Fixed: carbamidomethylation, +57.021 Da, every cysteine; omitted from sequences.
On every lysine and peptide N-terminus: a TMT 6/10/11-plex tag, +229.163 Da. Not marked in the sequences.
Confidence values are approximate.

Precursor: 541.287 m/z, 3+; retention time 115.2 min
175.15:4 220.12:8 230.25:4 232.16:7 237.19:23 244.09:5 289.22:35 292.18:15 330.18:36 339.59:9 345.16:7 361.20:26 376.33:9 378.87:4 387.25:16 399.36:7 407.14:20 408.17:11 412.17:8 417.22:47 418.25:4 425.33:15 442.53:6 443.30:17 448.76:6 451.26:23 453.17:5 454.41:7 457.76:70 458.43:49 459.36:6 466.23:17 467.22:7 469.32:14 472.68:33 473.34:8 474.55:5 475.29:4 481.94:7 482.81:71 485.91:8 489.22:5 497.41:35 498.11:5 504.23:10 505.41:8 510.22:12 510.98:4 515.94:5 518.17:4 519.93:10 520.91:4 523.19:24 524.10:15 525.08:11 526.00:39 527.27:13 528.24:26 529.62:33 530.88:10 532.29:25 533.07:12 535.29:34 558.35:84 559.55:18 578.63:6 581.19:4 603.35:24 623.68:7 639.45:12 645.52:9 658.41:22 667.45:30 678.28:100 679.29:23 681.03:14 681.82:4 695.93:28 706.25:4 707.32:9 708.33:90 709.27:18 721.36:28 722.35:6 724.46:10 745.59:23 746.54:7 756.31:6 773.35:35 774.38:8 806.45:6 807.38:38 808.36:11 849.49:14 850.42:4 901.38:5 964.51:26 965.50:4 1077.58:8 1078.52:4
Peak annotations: y1 +R = 175.15, y2 +G = 232.16, y3 +G = 289.22, y4 +Q = 417.22, y6 +LQ = 658.41, y6^2 = 330.18, y7 +D = 773.35, y7^2 = 387.25, y8 +Q = 901.38, y8^2 = 451.26, b4 = 558.35, b5 +Y = 721.36, b6 +Q = 849.49, b6^2 = 425.33, b7 +D = 964.51, b7^2 = 482.81, b8 +L = 1077.58, b9^2 +Q = 603.35, b10^2 +Q = 667.45, b11^2 +G = 695.93, b12^2 +G = 724.46, y5-H2O = 527.27, y5-NH3 = 528.24, parent-H2O^3 = 535.29, y4 iso1 = 418.25, b5 iso1 = 722.35, y7 iso1 = 774.38, b6 iso1 = 850.42, b7 iso1 = 965.50, b8 iso1 = 1078.52
Putative IDs:
* ASAVYQDLQQGGR (prob. 99%)
Theoretical neutral mass: 1620.8423 Da
Intensity explained: 38%
Bond coverage: 9 of 12
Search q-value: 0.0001
Precursor neutral mass: 1620.839 Da
Order not fixed by the main ion series: A1-V4

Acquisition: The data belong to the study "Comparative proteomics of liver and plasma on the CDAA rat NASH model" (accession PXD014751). This one is from Rattus norvegicus. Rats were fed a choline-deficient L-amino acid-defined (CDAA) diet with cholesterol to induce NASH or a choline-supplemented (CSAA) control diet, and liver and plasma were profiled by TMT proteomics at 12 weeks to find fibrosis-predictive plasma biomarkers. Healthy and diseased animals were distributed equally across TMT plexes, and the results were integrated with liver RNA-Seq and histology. Conditions of this sample: strain: Han Wistar (RjHan:WI); time: 12 weeks on diet; diet: CDAA and CSAA animals mixed in one TMT plex. Peptides were generated by digestion with trypsin. Run on Orbitrap Fusion Lumos, fragmented with CID. Expect fragment mass errors of up to 0.5 m/z.